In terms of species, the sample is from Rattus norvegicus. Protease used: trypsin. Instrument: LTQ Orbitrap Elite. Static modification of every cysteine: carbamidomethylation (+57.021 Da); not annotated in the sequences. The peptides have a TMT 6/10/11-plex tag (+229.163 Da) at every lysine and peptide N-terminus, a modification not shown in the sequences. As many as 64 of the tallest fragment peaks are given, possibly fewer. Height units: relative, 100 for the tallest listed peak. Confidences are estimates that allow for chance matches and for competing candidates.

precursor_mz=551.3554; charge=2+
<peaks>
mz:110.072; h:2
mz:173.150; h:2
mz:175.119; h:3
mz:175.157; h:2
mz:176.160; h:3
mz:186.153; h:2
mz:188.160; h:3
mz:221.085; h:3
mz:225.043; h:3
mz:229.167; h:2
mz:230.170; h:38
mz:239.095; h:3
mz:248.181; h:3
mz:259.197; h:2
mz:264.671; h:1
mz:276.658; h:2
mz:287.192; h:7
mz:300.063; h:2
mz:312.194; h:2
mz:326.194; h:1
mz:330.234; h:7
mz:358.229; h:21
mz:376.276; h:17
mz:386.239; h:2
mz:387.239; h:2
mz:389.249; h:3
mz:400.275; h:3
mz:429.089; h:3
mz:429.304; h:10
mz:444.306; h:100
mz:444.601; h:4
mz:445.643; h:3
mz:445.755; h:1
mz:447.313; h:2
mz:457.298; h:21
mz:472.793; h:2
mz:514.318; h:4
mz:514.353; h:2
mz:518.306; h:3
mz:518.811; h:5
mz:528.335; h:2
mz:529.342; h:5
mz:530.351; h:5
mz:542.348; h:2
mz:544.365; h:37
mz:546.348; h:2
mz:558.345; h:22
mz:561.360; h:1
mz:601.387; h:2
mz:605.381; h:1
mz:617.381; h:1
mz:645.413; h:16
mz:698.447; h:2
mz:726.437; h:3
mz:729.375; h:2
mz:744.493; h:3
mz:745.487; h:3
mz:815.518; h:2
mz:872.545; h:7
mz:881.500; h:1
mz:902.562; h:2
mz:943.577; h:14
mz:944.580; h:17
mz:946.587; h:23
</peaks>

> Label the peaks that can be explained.
| m/z | ion |
|---|---|
| 376.28 | y1 |
| 447.31 | y2 |
| 544.37 | y3 |
| 645.41 | y4 |
| 815.52 | y6 |
| 287.19 | b1 |
| 358.23 | b2 |
| 457.30 | b3 |
| 558.35 | b4 |
| 726.44 | b6 |
| 259.20 | a1 |
| 330.23 | a2 |
| 429.30 | a3 |
| 530.35 | a4 |
| 542.35 | precursor-H2O 2+ |
| 230.17 | tag ion |

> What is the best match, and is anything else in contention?
GAVTPAK
Chance of being right: 99%
Lower-ranked matches: none in contention

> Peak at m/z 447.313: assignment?
Peak m/z 447.313 -> y2: the last 2 residues (AK), charge 1+.

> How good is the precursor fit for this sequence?
A theoretical m/z of 551.3552 puts the error at +0.3 ppm.